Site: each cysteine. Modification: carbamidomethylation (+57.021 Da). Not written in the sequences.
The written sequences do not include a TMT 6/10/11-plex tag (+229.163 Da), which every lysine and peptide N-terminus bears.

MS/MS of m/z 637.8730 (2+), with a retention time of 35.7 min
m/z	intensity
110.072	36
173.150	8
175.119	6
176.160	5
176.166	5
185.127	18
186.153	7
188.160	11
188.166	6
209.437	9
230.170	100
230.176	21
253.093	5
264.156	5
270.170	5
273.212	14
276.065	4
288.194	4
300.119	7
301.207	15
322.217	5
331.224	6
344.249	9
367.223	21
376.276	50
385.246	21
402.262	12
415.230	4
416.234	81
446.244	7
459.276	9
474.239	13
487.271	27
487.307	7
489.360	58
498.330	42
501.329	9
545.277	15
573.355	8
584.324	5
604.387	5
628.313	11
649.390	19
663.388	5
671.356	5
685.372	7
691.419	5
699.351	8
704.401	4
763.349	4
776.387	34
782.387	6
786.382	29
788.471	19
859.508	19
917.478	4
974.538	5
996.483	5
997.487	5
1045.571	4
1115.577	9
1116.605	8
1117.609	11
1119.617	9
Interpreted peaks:
230.17  intact tag
416.23  b(2)
489.36  y(2)
376.28  y(1)
786.38  b(6)
487.27  b(3)
788.47  y(5)
859.51  y(6)
301.21  b(1)
273.21  a(1)
459.28  a(3)
300.12  internal PSD
974.54  y(7)
604.39  y(3)
584.32  b(4)
671.36  b(5)
691.42  y(4)
Call: ADAPSDLK (prob. 0.99)
Theoretical neutral mass: 1273.7284 Da; Intensity explained: 48%; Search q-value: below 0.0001; Species: Homo sapiens; Order not shown by the fragments: none

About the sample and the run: Origin (species): Homo sapiens. Conditions of this sample: run type: fraction series; material: cells; fraction: 3. Proteins were proteolysed with trypsin. Instrument: Q Exactive HF; fragmentation: HCD.